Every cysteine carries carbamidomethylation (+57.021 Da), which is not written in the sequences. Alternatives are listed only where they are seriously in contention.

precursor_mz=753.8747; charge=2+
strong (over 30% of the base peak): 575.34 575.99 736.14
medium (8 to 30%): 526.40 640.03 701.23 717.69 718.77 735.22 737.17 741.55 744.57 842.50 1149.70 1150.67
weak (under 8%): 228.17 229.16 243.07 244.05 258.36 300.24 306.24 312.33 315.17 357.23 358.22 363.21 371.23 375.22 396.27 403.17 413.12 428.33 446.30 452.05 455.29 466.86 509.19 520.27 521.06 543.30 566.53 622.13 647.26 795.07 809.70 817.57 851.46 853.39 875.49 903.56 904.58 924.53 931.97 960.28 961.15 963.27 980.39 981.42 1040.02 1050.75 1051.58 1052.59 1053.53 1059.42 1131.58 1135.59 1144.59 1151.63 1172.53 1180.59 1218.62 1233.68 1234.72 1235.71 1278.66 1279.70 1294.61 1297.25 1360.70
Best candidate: N[Deamidated]IEPPLTSQYSTR [98%]
PTMs: deamidation on N1
Elemental formula: C65H103N17O24
Calculated monoisotopic mass: 1505.7362 Da
Cleavages seen: 8 of 12
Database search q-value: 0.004
Annotated peaks: b3 (358.22) | y3 (363.21) | b4 (455.29) | y4 (526.40) | y10 2+ (575.34) | y11 2+ (640.03) | y6 (741.55) | y7 (842.50) | b8 (853.39) | y10-H2O (1131.58) | b10 (1144.59) | y10 (1149.70) | y10 iso1 (1150.67) | y11 (1278.66) | y11 iso1 (1279.70)

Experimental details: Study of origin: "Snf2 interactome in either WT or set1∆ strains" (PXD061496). Organism: Saccharomyces cerevisiae. Experimental condition: material: Snf2-GFP affinity purification; extract: GFP nanobody pull-down, in-gel trypsin digest. The digest was prepared with trypsin. The instrument in this experiment was Orbitrap Fusion. Fragments were measured at unit resolution, so match them within 0.5 m/z.